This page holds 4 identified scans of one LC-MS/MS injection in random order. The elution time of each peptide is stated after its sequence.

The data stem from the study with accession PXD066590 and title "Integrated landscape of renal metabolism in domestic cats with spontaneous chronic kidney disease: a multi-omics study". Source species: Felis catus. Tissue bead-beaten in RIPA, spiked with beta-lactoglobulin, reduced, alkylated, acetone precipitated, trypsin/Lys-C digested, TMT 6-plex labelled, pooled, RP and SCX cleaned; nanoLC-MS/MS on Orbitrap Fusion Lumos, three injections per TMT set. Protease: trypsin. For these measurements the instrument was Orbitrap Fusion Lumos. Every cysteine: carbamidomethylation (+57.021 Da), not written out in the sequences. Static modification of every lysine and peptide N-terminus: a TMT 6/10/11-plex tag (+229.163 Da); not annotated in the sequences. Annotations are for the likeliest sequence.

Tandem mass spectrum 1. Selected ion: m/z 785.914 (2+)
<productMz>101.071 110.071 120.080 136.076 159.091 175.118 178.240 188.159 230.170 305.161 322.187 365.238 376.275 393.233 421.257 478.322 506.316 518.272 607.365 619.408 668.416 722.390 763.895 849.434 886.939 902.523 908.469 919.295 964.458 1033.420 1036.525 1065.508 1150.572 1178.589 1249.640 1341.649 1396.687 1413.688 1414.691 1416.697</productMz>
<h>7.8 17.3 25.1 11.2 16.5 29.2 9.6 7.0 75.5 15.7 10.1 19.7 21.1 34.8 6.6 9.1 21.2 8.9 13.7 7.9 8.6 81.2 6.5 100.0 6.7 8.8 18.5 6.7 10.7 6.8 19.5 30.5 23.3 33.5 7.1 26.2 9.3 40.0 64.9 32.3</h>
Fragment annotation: Q immonium (101.071), F immonium (120.080), Y immonium (136.076), W immonium (159.091), y1 (175.118), cleaved tag (230.170), y2-NH3 (305.161), y2 (322.187), a1 (365.238), b1 (393.233), y3 (421.257), a2 (478.322), b2 (506.316), y4-NH3 (518.272), b3 (607.365), b4 (722.390), y6 (849.434), b5 (908.469), y7 (964.458), b6 (1036.525), y8 (1065.508), b7 (1150.572), y9 (1178.589), b8 (1249.640)
Proposed peptides: {"YITDWQNVFR": 0.99}
Retention time: 139.2 min

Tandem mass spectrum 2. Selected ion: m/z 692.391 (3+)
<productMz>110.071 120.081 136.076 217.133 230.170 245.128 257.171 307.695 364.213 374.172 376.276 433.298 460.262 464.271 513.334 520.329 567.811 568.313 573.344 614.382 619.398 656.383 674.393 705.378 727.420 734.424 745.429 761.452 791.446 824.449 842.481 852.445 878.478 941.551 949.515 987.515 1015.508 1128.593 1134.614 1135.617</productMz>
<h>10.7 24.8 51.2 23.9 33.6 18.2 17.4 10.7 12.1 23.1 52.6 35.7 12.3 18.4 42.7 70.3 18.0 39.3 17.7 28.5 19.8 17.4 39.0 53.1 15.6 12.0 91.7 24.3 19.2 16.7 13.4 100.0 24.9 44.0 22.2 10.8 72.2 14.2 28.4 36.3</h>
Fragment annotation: H immonium (110.071), F immonium (120.081), int. PF-CO (217.133), cleaved tag (230.170), int. PF (245.128), y2++ (257.171), y3++ (307.695), int. PFE (374.172), y1 (376.276), b2 (460.262), y2 (513.334), y7++ (567.811), b3 (573.344), y3 (614.382), b4-H2O (656.383), b4 (674.393), b5-H2O (727.420), b5 (745.429), y4 (761.452), b6 (842.481), b7 (941.551), y7 (1134.614), y7 13C (1135.617)
Proposed peptides: {"ETITAPVPFEFTHK": 0.99}
Retention time: 114.1 min

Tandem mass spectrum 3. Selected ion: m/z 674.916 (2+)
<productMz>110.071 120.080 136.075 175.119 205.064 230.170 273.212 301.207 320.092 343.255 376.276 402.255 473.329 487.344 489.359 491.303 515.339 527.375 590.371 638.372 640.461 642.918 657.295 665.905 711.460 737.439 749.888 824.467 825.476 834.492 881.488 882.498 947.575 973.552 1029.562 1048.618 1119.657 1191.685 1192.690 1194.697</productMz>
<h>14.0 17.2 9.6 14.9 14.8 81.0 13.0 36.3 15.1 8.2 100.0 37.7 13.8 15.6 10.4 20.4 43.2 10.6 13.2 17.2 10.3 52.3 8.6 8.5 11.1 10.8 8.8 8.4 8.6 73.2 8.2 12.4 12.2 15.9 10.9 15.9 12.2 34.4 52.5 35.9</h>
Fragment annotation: F immonium (120.080), cleaved tag (230.170), a1 (273.212), b1 (301.207), y1 (376.276), b2 (402.255), a3 (487.344), y2 (491.303), b3 (515.339), y3 (638.372), precursor-H2O++ (665.905), b5 (711.460), y4 (737.439), y5 (834.492), y6 (947.575), b7 (973.552), y7 (1048.618)
Proposed peptides: {"ATLPVFDK": 0.99}
Retention time: 104.8 min

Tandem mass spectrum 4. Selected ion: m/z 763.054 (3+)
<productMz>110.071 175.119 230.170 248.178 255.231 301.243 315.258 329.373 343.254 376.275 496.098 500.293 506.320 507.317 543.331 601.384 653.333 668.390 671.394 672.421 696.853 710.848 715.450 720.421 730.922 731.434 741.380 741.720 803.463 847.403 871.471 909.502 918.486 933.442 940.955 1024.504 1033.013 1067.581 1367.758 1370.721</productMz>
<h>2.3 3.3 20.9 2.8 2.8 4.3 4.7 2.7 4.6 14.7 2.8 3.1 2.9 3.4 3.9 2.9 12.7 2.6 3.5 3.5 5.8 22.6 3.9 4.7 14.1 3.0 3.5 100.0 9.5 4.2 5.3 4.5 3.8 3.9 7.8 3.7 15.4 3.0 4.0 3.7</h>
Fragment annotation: cleaved tag (230.170), a1 (315.258), b1 (343.254), y1 (376.275), y2 (507.317), b3 (543.331), b9++ (653.333), b4 (671.394), b10++ (710.848), y5 (720.421), precursor-CH4SO+++ (741.720), y6-CH4SO (803.463), b6 (871.471), y7-CH4SO (918.486)
Proposed peptides: {"LAEQAERYDDM(+15.99)AAAMK": 0.95}
Retention time: 64.3 min